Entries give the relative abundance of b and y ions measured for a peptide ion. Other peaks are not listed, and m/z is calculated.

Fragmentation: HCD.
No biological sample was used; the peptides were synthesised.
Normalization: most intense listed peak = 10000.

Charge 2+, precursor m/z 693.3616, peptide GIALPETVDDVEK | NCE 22
1215.610=500 [y(11)] / 1144.573=400 [y(10)] / 1031.489=10000 [y(9)] / 934.436=200 [y(8)] / 805.394=200 [y(7)] /
704.346=100 [y(6)] / 608.309=200 [y(11)++] / 605.278=100 [y(5)] / 572.790=1100 [y(10)++] / 516.248=3201 [y(9)++] /
355.234=2500 [b(4)] / 242.150=5000 [b(3)] / 171.113=500 [b(2)]

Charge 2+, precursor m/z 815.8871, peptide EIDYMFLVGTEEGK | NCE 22
1388.640=2500 [y(12)] / 1273.613=1200 [y(11)] / 1169.555=100 [b(10)] / 1110.550=3899 [y(10)] / 1068.507=400 [b(9)] /
1011.486=2200 [b(8)] / 979.509=7900 [y(9)] / 912.417=1899 [b(7)] / 832.441=5200 [y(8)] / 799.333=2000 [b(6)] /
719.357=5200 [y(7)] / 652.265=1801 [b(5)] / 637.310=200 [y(11)++] / 620.289=10000 [y(6)] / 563.267=1500 [y(5)] /
521.224=1700 [b(4)] / 462.219=600 [y(4)] / 358.161=1200 [b(3)] / 333.177=600 [y(3)] / 243.134=1200 [b(2)] /
204.134=1000 [y(2)]

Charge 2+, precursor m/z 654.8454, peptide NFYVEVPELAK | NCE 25
1047.572=9302 [y(9)] / 884.509=8599 [y(8)] / 785.440=7700 [y(7)] / 752.361=300 [b(6)] / 656.398=2800 [y(6)] /
653.293=700 [b(5)] / 597.824=200 [y(10)++] / 557.329=5801 [y(5)] / 524.290=600 [y(9)++] / 524.250=1300 [b(4)] /
460.277=100 [y(4)] / 442.758=200 [y(8)++] / 425.182=10000 [b(3)] / 331.234=400 [y(3)] / 262.119=8301 [b(2)] /
218.150=400 [y(2)] / 147.113=300 [y(1)]

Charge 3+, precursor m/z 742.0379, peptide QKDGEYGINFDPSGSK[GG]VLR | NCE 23
1333.686=300 [y(11)] / 1267.559=2000 [b(11)] / 1219.643=500 [y(10)] / 1152.532=300 [b(10)] / 1072.575=1600 [y(9)] /
1025.497=200 [b(18)++] / 1005.464=600 [b(9)] / 984.477=800 [y(17)++] / 968.955=100 [b(17)++] / 957.548=7002 [y(8)] /
926.963=300 [y(16)++] / 898.452=100 [y(15)++] / 891.421=800 [b(8)] / 860.495=1000 [y(7)] / 833.931=400 [y(14)++] /
778.337=400 [b(7)] / 773.463=1000 [y(6)] / 752.399=600 [y(13)++] / 726.326=100 [b(13)++] / 723.889=200 [y(12)++] /
721.315=300 [b(6)] / 716.441=300 [y(5)] / 682.810=100 [b(12)++] / 667.347=1100 [y(11)++] / 634.283=2900 [b(11)++] /
629.409=200 [y(4)] / 610.325=600 [y(10)++] / 576.770=400 [b(10)++] / 558.252=200 [b(5)] / 536.791=1000 [y(9)++] /
503.235=600 [b(9)++] / 479.277=10000 [y(8)++] / 446.214=200 [b(8)++] / 429.209=200 [b(4)] / 387.271=200 [y(3)] /
372.188=200 [b(3)] / 288.203=400 [y(2)] / 257.161=100 [b(2)] / 175.119=500 [y(1)]

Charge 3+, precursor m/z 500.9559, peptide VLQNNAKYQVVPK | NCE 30
1160.642=800 [y(10)] / 1046.599=400 [y(9)] / 733.424=3000 [y(6)] / 701.396=700 [y(12)++] / 644.854=600 [y(11)++] /
580.825=300 [y(10)++] / 570.361=900 [y(5)] / 523.803=500 [y(9)++] / 442.302=900 [y(4)] / 343.234=1700 [y(3)] /
341.218=500 [b(3)] / 244.166=10000 [y(2)] / 213.160=2100 [b(2)] / 147.113=1600 [y(1)]

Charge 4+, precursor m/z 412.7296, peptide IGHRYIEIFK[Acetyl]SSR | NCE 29
982.547=1899 [b(8)] / 869.463=5200 [b(7)] / 740.420=600 [b(6)] / 666.357=400 [y(5)] / 627.336=500 [b(5)] /
565.311=600 [b(9)++] / 519.289=3201 [y(4)] / 491.777=1700 [b(8)++] / 435.235=6099 [b(7)++] / 370.714=700 [b(6)++] /
349.183=10000 [y(3)] / 333.682=200 [y(5)++] / 314.172=300 [b(5)++] / 262.151=1801 [y(2)] / 260.148=200 [y(4)++] /
175.119=1300 [y(1)] / 175.095=200 [y(3)++] / 171.113=200 [b(2)]